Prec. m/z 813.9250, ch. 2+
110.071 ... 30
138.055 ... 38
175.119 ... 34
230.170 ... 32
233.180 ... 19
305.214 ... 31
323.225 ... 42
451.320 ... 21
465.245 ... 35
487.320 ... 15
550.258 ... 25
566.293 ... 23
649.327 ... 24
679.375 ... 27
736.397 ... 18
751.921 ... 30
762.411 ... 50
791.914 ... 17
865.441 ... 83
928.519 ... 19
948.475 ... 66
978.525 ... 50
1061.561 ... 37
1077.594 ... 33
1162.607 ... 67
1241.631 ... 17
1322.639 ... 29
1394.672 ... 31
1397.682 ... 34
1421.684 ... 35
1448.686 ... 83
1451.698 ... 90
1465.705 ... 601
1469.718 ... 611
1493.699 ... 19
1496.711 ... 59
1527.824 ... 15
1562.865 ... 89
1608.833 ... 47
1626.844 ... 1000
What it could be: {"(tmtpro)-C(cam)TLGEIVGSSGSR": 0.99}
Calculated monoisotopic mass: 1625.8368 Da | Precursor error: -0.8 ppm | Bonds covered: 8 of 12 | From protein: Copine-5 (Cpne5, A0A8I6A0U5) | Taxon: Rattus norvegicus | Specificity: one end was not made by the enzyme | Residues the ladder does not order: G8-S12
Peak annotations:
110.071 ... 30 = n/a
138.055 ... 38 = n/a
175.119 ... 34 = y1
230.170 ... 32 = n/a
233.180 ... 19 = n/a
305.214 ... 31 = tag ion
323.225 ... 42 = n/a
451.320 ... 21 = n/a
465.245 ... 35 = b1
487.320 ... 15 = n/a
550.258 ... 25 = y6
566.293 ... 23 = b2
649.327 ... 24 = y7
679.375 ... 27 = b3
736.397 ... 18 = b4
751.921 ... 30 = n/a
762.411 ... 50 = y8
791.914 ... 17 = n/a
865.441 ... 83 = b5
928.519 ... 19 = n/a
948.475 ... 66 = y10
978.525 ... 50 = b6
1061.561 ... 37 = y11
1077.594 ... 33 = b7
1162.607 ... 67 = y12
1241.631 ... 17 = n/a
1322.639 ... 29 = n/a
1394.672 ... 31 = n/a
1397.682 ... 34 = n/a
1421.684 ... 35 = n/a
1448.686 ... 83 = n/a
1451.698 ... 90 = n/a
1465.705 ... 601 = n/a
1469.718 ... 611 = n/a
1493.699 ... 19 = n/a
1496.711 ... 59 = n/a
1527.824 ... 15 = n/a
1562.865 ... 89 = n/a
1608.833 ... 47 = n/a
1626.844 ... 1000 = p

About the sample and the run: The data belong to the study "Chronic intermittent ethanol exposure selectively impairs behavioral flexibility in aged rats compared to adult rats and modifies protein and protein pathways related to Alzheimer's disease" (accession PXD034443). The biological material was derived from Rattus norvegicus. Enzyme: trypsin. Which instrument? Q Exactive HF.